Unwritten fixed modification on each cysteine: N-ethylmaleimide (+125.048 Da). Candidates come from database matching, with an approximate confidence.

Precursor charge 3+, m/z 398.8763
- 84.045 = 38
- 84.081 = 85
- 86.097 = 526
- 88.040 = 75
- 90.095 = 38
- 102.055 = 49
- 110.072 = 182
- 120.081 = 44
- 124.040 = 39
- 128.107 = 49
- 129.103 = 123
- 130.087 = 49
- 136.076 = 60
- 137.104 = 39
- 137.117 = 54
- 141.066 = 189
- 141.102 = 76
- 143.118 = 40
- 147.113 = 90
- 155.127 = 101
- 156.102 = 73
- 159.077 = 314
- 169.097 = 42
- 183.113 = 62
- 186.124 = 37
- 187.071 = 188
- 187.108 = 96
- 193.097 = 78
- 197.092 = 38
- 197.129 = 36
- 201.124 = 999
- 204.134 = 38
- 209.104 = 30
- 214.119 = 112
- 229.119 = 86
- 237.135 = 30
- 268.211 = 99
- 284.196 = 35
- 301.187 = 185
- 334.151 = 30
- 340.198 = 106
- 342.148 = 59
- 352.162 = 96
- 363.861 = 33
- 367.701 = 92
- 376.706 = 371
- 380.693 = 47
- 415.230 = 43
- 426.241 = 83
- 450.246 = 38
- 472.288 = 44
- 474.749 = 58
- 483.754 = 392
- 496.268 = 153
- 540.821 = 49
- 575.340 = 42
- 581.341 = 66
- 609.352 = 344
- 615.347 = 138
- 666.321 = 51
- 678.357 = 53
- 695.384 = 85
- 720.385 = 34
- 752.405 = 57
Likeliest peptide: DIDVHSINPGK
Certainty: 99%
PTMs: none | Precursor error: +2.5 ppm | Share of listed intensity explained: 55% | Cleavages seen: 8 of 10 | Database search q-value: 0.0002 | Precursor neutral mass: 1193.607 Da | Stretches of unproven order: D1-I2, S6-I7
Ion assignments:
84.081  imm. K-NH3
86.097  imm. L/I
88.040  a1
110.072  imm. H
129.103  y1-H2O
130.087  y1-NH3
147.113  y1
186.124  y2-H2O
187.108  y2-NH3
201.124  a2
204.134  y2
229.119  b2
237.135  VH internal
301.187  y3
352.162  DVH internal
367.701  y7-H2O++
376.706  y7++
415.230  y4
426.241  y8++
474.749  y9-H2O++
483.754  y9++
615.347  y6
752.405  y7

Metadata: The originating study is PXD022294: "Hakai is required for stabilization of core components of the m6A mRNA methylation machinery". The sample is from Drosophila melanogaster. Sample details: strain: S2R+; material: cells; silac mix: Hakai knockdown (heavy) vs lacZ control knockdown (light), forward. The protease here was trypsin. Instrument: Q Exactive Plus (fragmentation by HCD).